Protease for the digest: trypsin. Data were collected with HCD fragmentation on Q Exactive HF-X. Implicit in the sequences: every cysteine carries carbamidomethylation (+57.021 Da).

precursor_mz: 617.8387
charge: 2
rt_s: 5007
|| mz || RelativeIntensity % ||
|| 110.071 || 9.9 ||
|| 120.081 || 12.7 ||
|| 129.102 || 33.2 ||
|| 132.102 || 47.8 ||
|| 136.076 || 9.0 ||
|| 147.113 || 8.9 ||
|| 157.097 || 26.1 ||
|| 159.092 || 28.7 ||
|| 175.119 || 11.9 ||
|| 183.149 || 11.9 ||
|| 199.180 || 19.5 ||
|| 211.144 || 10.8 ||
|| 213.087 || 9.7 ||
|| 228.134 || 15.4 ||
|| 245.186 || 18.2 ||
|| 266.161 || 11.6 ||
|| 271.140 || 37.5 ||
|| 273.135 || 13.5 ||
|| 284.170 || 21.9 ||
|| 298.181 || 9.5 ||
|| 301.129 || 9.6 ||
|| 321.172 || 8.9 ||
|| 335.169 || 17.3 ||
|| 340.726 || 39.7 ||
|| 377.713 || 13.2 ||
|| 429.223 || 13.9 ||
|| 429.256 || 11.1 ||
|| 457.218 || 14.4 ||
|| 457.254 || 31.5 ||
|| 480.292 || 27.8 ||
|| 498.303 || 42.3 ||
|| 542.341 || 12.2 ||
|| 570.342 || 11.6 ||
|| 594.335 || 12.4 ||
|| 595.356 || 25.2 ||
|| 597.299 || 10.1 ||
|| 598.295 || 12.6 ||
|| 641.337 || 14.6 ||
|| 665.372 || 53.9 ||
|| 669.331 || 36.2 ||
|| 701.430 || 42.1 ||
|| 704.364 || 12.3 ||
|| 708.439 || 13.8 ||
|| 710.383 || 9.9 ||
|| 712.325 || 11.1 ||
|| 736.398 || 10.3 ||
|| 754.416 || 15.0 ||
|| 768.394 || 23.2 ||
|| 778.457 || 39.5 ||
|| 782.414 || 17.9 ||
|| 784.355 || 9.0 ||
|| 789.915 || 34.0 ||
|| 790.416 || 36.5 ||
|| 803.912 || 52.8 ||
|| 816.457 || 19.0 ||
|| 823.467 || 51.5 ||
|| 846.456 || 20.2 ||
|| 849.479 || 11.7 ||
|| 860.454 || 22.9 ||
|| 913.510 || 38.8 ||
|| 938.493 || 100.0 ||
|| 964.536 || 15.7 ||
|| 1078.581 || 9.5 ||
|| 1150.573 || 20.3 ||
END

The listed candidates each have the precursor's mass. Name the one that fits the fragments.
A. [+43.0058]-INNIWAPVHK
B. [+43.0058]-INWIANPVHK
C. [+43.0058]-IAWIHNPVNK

Result: B, [+43.0058]-INWIANPVHK. How many b and y ions does each candidate match? 7 for A, 12 for B and 4 for C.

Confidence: 85%
Assigned peaks: 147.113 [y1]; 284.170 [y2]; 480.292 [y4]; 594.335 [y5]; 665.372 [y6]; 778.457 [y7]; 964.536 [y8]; 1078.581 [y9]; 157.097 [b1]; 271.140 [b2]; 457.218 [b3]; 641.337 [b5]; 266.161 [y2-H2O]; 129.102 [a1]; 429.223 [a3]; 110.071 [imm H]; 159.092 [imm W]